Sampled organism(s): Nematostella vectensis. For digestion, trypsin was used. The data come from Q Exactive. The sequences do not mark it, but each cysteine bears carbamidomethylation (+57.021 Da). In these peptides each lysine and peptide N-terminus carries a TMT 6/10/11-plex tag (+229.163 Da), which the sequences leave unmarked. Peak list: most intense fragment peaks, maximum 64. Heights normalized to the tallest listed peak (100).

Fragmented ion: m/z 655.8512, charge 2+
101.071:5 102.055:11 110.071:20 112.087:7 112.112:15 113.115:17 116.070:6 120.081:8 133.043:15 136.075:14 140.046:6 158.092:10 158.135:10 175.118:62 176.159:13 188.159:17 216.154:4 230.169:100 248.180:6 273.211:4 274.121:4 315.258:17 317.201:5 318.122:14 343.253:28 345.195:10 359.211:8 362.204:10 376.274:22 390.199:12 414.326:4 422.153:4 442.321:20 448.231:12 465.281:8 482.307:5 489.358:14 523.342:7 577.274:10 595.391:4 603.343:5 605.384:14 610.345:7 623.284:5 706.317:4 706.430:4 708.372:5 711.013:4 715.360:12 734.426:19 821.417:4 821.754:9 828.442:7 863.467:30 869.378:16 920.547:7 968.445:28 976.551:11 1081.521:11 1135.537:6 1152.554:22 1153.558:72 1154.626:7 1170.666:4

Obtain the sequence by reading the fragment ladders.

For precursor m/z 655.8512 and charge 2+: neutral mass 1309.688 Da.

From a start of water plus a proton (19.018), the y ions read from the C-terminal end:
y1 175.118: +156.100 = R
y3 448.231: +273.113 = a gap that fits C(+57.02) + L/I, or S + W (order open)
y4 577.274: +129.043 = E
y5 706.317: +129.043 = E
y6 869.378: +163.061 = Y
y7 968.445: +99.067 = V
Step from the final y ion to the whole peptide (MH+): 342.25 = L/I with the terminal +229.16

We read the b series from the N-terminus, starting from a proton (1.007):
b1 343.253: +342.246 = L/I with the terminal +229.16
b2 442.321: +99.068 = V
b3 605.384: +163.063 = Y
b4 734.426: +129.042 = E
b5 863.467: +129.041 = E
b6 976.551: +113.084 = L/I
The last b ion falls 316.13 short of MH+ minus water, which corresponds to a gap that fits C(+57.02) + R (order open)

The complement of y 175.118 lies 160.03 from b 976.551: C(+57.02)

Match = LVYEELCR, mass (calc.) = 1309.690 Da. Note that the steps do not separate L from I.

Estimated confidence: confident, 99%
Labelled peaks: 102.055 Imm-E, 112.087 Imm-R-NH3, 133.043 Imm-C(cam), 136.075 Imm-Y, 158.092 y1-NH3, 175.118 y1, 230.169 intact tag, 315.258 a1, 318.122 y2-NH3, 343.253 b1, 414.326 a2, 422.153 YEE internal, 442.321 b2, 448.231 y3, 577.274 y4, 605.384 b3, 706.317 y5, 706.430 a4, 734.426 b4, 863.467 b5, 869.378 y6, 968.445 y7, 976.551 b6